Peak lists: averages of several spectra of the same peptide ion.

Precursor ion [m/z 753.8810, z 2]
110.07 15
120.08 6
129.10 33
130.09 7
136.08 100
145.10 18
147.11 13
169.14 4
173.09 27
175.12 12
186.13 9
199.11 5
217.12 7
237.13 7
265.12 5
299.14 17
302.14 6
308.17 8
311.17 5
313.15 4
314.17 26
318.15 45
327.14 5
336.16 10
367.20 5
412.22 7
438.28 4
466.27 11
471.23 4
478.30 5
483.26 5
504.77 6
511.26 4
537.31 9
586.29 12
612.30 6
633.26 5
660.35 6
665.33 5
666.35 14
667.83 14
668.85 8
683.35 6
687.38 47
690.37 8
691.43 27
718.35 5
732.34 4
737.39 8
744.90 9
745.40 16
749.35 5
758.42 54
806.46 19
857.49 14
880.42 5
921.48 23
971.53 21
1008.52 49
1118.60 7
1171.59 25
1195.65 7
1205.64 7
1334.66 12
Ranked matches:
- TAESFNVAPSTVQR, high, 99%
Modifications: none
Elemental formula: C64H103N19O23
Calculated mass: 1505.7474 Da
Share of listed intensity explained: 25%
Cleavages seen: 8 of 13
Residues whose order the peaks leave open: T1-A2, P9-Q13
Interpreted peaks: 120.08: imm(F), 145.10: a2, 173.09: b2, 175.12: y1, 302.14: b3, 633.26: b6-17, 687.38: y6, 749.35: b7, 758.42: y7, 857.49: y8, 971.53: y9, 1118.60: y10, 1205.64: y11

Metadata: Derived from Escherichia coli. Precursor fragmentation: HCD.